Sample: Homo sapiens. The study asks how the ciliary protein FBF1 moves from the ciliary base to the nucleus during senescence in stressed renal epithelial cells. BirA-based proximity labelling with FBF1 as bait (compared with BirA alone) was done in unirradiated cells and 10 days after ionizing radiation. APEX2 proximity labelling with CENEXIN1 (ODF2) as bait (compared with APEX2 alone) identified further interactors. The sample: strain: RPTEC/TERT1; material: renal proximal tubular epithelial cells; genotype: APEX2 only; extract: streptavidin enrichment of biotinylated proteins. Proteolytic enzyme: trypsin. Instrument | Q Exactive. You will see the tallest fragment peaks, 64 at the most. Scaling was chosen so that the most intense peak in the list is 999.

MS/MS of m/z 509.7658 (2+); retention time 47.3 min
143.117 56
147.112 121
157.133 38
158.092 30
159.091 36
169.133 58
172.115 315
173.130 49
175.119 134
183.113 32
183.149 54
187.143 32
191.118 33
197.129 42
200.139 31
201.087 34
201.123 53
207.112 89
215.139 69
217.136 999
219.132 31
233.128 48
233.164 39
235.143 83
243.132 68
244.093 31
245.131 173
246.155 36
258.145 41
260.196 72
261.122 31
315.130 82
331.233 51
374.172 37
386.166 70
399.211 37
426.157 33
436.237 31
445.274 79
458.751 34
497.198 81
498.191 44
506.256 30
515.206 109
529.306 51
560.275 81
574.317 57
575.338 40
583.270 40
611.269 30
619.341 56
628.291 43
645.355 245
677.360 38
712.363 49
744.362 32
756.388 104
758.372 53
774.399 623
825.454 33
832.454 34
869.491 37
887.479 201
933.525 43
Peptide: MLEAENALK
Estimated probability: 0.99
Other possibilities: none in contention
Modifications: none; Chemical formula: C43H75N11O15S; Mass error: +0.6 ppm; Bond coverage: 8 of 8; Residues whose order the peaks leave open: none
Annotation: 147.11 -> y1, 201.09 -> EA internal, 215.14 -> LE-CO internal, 217.14 -> a2, 243.13 -> LE internal, 244.09 -> EN internal, 245.13 -> b2, 260.20 -> y2, 315.13 -> AEN internal, 331.23 -> y3, 374.17 -> b3, 386.17 -> AENA internal, 445.27 -> y4, 574.32 -> y5, 645.36 -> y6, 756.39 -> y7-H2O, 774.40 -> y7, 887.48 -> y8